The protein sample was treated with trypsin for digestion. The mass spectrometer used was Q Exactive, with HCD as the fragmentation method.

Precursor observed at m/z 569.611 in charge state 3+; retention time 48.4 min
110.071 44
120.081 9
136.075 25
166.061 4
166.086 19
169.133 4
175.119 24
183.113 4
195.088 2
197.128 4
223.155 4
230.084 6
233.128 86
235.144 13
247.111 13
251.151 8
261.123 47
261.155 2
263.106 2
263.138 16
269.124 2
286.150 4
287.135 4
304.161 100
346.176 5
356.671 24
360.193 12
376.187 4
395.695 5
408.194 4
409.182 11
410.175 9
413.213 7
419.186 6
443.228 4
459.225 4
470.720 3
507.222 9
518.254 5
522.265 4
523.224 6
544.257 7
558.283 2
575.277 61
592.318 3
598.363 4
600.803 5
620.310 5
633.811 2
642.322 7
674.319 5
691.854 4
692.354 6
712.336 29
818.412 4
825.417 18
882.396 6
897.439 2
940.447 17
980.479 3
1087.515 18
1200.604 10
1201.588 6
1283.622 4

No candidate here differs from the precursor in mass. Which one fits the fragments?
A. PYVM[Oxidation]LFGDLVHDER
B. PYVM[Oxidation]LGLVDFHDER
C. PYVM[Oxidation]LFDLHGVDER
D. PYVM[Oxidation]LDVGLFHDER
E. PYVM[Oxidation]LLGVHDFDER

The answer is C, PYVM[Oxidation]LFDLHGVDER.

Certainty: very high, 99%
Assignments:
imm. H: 110.071
imm. F: 120.081
imm. Y: 136.075
y1: 175.119
int. HG: 195.088
int. LH-CO: 223.155
a2: 233.128
int. YV-CO: 235.144
int. VM[Oxidation]: 247.111
int. LH: 251.151
b2: 261.123
int. YV: 263.138
y2-H2O: 286.150
y2-NH3: 287.135
y2: 304.161
y6(2+): 356.671
b3: 360.193
int. LFD: 376.187
int. M[Oxidation]LF: 408.194
int. HGVD: 409.182
int. YVM[Oxidation]: 410.175
y7(2+): 413.213
y3: 419.186
b4-CH4SO: 443.228
b4: 507.222
y4: 518.254
int. M[Oxidation]LFD: 523.224
y9(2+): 544.257
y5: 575.277
a5: 592.318
y10(2+): 600.803
b5: 620.310
y11-CH4SO(2+): 642.322
y11(2+): 674.319
y6: 712.336
y7: 825.417
b7: 882.396
y8: 940.447
y9: 1087.515
y10: 1200.604